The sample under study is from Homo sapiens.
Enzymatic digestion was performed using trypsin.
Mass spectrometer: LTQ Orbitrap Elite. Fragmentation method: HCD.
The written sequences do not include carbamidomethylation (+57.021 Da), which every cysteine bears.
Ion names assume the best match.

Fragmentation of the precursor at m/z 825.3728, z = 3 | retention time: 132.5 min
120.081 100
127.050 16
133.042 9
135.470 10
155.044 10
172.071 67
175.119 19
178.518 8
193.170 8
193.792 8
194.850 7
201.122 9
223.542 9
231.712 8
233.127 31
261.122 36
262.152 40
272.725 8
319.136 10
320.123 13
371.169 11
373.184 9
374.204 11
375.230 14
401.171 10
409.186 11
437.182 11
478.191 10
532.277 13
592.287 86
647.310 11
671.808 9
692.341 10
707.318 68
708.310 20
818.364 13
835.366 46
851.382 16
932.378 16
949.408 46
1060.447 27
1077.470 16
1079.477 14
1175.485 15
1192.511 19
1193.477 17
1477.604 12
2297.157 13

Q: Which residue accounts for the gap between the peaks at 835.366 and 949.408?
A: The gap amounts to 114.042; the matching residue is asparagine (N) at residue mass 114.043.

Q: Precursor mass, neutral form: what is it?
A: M = (m/z − 1.00728) × 3 = 2473.097 Da.

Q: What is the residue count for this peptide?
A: 22 residues in total.

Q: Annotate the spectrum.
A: {"175.119": "y(1)", "262.152": "y(2)", "375.230": "y(3)", "592.287": "y(5)", "707.318": "y(6)", "835.366": "y(7)", "949.408": "y(8)", "1077.470": "y(9)", "1192.511": "y(10)", "1477.604": "y(13)", "172.071": "b(2)", "319.136": "b(3)", "692.341": "b(6)", "409.186": "y(7)-18(2+)", "932.378": "y(8)-17", "1060.447": "y(9)-17", "1175.485": "y(10)-17", "155.044": "b(2)-17", "201.122": "int(LS)", "233.127": "int(PY-28)", "261.122": "int(PY)", "320.123": "int(FGD)", "371.169": "int(QNQ)", "374.204": "int(PYL)", "532.277": "int(PYLSA)", "120.081": "F immonium", "133.042": "C(cam) immonium"}

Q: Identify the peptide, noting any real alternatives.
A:
* GNFPYLSAFGDLDQNQDGCISR (very strong)